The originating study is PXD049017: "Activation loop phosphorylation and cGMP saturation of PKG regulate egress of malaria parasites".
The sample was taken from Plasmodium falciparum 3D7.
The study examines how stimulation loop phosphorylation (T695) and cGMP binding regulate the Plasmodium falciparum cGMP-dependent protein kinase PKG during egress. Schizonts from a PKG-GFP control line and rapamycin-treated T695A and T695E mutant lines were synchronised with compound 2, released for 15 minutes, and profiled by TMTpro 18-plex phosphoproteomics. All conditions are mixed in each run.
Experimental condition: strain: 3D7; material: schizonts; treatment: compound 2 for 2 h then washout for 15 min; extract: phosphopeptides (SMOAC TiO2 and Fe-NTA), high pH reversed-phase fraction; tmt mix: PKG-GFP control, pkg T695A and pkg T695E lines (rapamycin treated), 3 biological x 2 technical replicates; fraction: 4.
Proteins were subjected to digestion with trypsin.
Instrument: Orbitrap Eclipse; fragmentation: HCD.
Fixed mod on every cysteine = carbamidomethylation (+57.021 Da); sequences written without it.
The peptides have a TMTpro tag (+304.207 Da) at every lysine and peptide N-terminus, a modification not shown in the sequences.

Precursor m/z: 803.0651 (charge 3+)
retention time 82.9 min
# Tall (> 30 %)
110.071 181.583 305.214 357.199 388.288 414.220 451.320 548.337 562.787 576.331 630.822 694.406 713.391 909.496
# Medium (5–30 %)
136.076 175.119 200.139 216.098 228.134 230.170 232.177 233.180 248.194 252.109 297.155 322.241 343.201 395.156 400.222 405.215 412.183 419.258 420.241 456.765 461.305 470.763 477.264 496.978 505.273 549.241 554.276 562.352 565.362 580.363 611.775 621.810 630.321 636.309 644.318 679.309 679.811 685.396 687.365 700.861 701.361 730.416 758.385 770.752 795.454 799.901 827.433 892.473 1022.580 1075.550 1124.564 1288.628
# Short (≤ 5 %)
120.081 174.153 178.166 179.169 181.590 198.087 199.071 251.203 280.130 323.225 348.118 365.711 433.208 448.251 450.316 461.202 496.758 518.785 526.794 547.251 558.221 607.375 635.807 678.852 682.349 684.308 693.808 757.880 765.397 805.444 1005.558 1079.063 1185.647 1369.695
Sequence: DGVHNIS[+79.9663]DYINTNEK (0.99)
Mods: phosphorylation on S7; Theoretical neutral mass: 2406.1714 Da; Error: +0.9 ppm; Intensity explained: 67%; Bond coverage: 13 of 14; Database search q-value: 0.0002; From protein: Uncharacterized protein (PF3D7_1140900, Q8IHV6); Location: 955-969; Taxon: Plasmodium falciparum; Measured neutral mass: 2406.173 Da
Peak identities: 451.320 = y1, 580.363 = y2, 694.406 = y3, 795.454 = y4, 909.496 = y5, 1022.580 = y6, 1185.647 = y7, 420.241 = b1, 477.264 = b2, 576.331 = b3, 713.391 = b4, 357.199 = b4^2, 827.433 = b5, 414.220 = b5^2, 470.763 = b6^2, 611.775 = b8^2, 562.352 = y2-H2O, 892.473 = y5-NH3, 1005.558 = y6-NH3, 1369.695 = y9-H3PO4, 405.215 = b5-H2O^2, 505.273 = b7-H3PO4^2, 1124.564 = b8-H3PO4, 562.787 = b8-H3PO4^2, 644.318 = b9-H3PO4^2, 684.308 = b9-H2O^2, 700.861 = b10-H3PO4^2, 757.880 = b11-H3PO4^2, 548.337 = a3, 685.396 = a4, 198.087 = internal NT-H2O, 200.139 = internal NI-CO, 216.098 = internal NT, 228.134 = internal NI, 252.109 = internal HN, 110.071 = immonium H, 136.076 = immonium Y, 305.214 = tag ion, 701.361 = b10-H3PO4^2+i, 758.385 = b11-H3PO4^2+i